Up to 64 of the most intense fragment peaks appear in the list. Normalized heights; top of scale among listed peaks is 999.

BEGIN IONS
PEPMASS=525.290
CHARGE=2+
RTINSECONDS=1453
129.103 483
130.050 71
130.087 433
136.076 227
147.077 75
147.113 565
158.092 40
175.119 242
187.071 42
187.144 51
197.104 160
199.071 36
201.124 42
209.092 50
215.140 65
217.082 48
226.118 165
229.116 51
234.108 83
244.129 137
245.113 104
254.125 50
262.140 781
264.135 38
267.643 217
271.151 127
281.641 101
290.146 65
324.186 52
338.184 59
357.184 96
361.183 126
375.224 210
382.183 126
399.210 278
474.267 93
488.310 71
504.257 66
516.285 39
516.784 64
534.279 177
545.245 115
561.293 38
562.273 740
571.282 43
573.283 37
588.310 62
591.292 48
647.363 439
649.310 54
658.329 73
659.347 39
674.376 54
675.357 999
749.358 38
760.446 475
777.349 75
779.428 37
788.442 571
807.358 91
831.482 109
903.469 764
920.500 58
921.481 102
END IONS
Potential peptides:
1) (cam)-GRQYLLDK (moderate, 75%)
Assigned peaks: 147.113 [y1], 262.140 [y2], 375.224 [y3], 488.310 [y4], 779.428 [y6], 271.151 [b2], 399.210 [b3], 562.273 [b4], 281.641 [b4²⁺], 675.357 [b5], 338.184 [b5²⁺], 788.442 [b6], 903.469 [b7], 129.103 [y1-H2O], 130.087 [y1-NH3], 244.129 [y2-H2O], 245.113 [y2-NH3], 254.125 [b2-NH3], 382.183 [b3-NH3], 545.245 [b4-NH3], 658.329 [b5-NH3], 534.279 [a4], 647.363 [a5], 760.446 [a6], 516.285 [precursor-H2O²⁺], 136.076 [Y immonium]

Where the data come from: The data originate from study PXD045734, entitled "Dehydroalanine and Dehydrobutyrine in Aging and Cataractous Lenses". The biological material was derived from Homo sapiens. The sample: material: lens fiber cells; extract: urea-insoluble fraction. Enzyme: trypsin. The peptide ions were fragmented by HCD; the mass spectrometer was Q Exactive.